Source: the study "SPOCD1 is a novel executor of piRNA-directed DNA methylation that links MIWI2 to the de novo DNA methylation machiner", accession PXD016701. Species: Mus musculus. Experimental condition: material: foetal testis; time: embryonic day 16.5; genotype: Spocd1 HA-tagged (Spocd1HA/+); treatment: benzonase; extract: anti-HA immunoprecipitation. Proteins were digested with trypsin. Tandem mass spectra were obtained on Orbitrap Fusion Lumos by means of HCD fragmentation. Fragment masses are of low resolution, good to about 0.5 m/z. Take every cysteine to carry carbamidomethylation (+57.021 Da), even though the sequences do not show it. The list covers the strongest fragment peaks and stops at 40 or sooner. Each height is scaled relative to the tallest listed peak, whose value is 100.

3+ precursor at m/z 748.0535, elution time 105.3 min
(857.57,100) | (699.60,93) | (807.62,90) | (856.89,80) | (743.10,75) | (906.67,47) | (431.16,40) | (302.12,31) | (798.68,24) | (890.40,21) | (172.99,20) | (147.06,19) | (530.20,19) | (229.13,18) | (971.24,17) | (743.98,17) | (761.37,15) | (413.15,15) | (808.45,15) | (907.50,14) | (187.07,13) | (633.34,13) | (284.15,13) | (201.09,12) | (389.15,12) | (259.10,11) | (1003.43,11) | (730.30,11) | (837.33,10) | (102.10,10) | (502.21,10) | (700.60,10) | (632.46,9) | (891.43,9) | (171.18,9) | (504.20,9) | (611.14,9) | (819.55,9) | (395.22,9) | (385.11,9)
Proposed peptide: DGEEVVESPALLLEKEDTIR (confidence 99%)
Modifications: none | Chemical formula: C96H160N24O37 | Precursor error: +0.5 ppm | Explained intensity: 67% | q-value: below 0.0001 | Residues the ladder does not order: D1-G2, P9-L12, T18-R20
Marked peaks: b2 172.99; b3-H2O 284.15; b3 302.12; y3 389.15; b4-H2O 413.15; b4 431.16; a5 or y8(2+) 502.21; y4 504.20; b5 530.20; y5 633.34; y12(2+) 699.60; a7 730.30; y13(2+) 743.10; y6 761.37; y14(2+) 807.62; y15(2+) 856.89; y7 890.40; y7 isotope 891.43; y16(2+) 906.67; y17(2+) 971.24; y8 1003.43